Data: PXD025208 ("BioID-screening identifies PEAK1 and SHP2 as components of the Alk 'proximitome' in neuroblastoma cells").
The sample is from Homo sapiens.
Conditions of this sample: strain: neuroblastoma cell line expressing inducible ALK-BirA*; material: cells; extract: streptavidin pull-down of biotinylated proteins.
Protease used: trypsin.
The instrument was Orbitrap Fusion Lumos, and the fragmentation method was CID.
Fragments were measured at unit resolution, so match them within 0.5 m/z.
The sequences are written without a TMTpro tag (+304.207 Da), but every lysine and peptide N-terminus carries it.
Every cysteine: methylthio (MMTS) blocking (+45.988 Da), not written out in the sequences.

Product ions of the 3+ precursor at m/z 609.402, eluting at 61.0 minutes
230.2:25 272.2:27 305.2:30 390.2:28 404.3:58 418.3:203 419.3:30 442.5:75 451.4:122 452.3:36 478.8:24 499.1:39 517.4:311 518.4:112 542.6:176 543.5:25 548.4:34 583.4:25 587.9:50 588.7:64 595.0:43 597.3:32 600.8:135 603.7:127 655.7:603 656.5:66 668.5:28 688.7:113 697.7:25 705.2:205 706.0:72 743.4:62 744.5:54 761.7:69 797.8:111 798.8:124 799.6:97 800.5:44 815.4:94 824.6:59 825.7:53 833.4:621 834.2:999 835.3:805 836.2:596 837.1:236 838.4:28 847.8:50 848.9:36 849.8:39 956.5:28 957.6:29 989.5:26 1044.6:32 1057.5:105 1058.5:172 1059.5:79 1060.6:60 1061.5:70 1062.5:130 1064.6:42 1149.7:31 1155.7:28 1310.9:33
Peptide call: LVPESLKK
Certainty: 99%
Elemental formula: C66[13C]21H151N13[15N]6O21
From protein: Spartin (SPART, Q8N0X7)
Species: Homo sapiens
Observed mass: 1825.184 Da
Identified fragments:
230.2 25 unknown
272.2 27 unknown
305.2 30 unknown
390.2 28 unknown
404.3 58 unknown
418.3 203 b1
419.3 30 b1 M+1
442.5 75 y2 2+
451.4 122 y1
452.3 36 y1 M+1
478.8 24 unknown
499.1 39 unknown
517.4 311 b2
518.4 112 b2 M+1
542.6 176 y4 2+
543.5 25 unknown
548.4 34 unknown
583.4 25 unknown
587.9 50 unknown
588.7 64 unknown
595.0 43 unknown
597.3 32 unknown
600.8 135 unknown
603.7 127 prec-H2O 3+
655.7 603 y6 2+
656.5 66 unknown
668.5 28 unknown
688.7 113 b7 2+
697.7 25 unknown
705.2 205 y7 2+
706.0 72 unknown
743.4 62 b4
744.5 54 unknown
761.7 69 unknown
797.8 111 unknown
798.8 124 unknown
799.6 97 unknown
800.5 44 unknown
815.4 94 unknown
824.6 59 unknown
825.7 53 unknown
833.4 621 unknown
834.2 999 unknown
835.3 805 unknown
836.2 596 unknown
837.1 236 unknown
838.4 28 unknown
847.8 50 unknown
848.9 36 unknown
849.8 39 unknown
956.5 28 unknown
957.6 29 unknown
989.5 26 unknown
1044.6 32 unknown
1057.5 105 unknown
1058.5 172 unknown
1059.5 79 unknown
1060.6 60 unknown
1061.5 70 unknown
1062.5 130 unknown
1064.6 42 unknown
1149.7 31 unknown
1155.7 28 unknown
1310.9 33 unknown